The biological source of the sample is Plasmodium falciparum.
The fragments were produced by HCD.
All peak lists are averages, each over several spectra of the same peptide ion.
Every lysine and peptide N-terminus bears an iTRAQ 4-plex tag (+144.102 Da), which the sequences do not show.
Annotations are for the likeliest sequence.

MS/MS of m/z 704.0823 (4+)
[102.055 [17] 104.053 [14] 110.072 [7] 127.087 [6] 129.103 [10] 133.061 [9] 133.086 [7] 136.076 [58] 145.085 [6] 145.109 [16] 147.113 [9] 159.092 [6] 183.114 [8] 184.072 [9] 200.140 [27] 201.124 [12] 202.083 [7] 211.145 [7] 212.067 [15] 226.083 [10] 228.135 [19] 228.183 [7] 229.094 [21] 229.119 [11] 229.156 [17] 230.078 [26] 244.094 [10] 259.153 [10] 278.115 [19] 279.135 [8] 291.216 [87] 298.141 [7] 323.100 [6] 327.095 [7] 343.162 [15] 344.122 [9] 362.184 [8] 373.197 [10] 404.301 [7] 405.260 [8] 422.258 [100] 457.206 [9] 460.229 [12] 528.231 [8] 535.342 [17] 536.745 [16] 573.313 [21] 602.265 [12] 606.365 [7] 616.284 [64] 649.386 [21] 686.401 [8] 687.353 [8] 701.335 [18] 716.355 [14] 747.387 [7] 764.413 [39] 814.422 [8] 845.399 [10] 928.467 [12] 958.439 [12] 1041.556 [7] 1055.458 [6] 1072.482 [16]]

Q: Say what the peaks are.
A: y1 +K 291.216 | y2 +M 422.258 | y3 +I 535.342 | y4 +N 649.386 | y5 +D 764.413 | b1 +N 259.153 | b2 +N 373.197 | b4 +EN 616.284 | b7 +VEN 958.439 | b8 +N 1072.482 | y5-NH3 747.387 | b8-NH3 1055.458 | internal NI-CO 200.140 | internal VE-CO 201.124 | internal DN-CO 202.083 | internal NE-H2O 226.083 | internal NI 228.135 | internal NN 229.094 | internal VE 229.119 | internal DN 230.078 | internal NE 244.094 | internal YN 278.115 | internal ENV 343.162 | internal DNN 344.122 | internal NENV 457.206 | immonium E 102.055 | immonium M 104.053 | immonium Y 136.076 | tag ion 145.109

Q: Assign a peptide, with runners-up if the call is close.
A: NNENVENNMYNIDNNIDNIMK (prob. 99%)

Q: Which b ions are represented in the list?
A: b1, b2, b4, b7 and b8.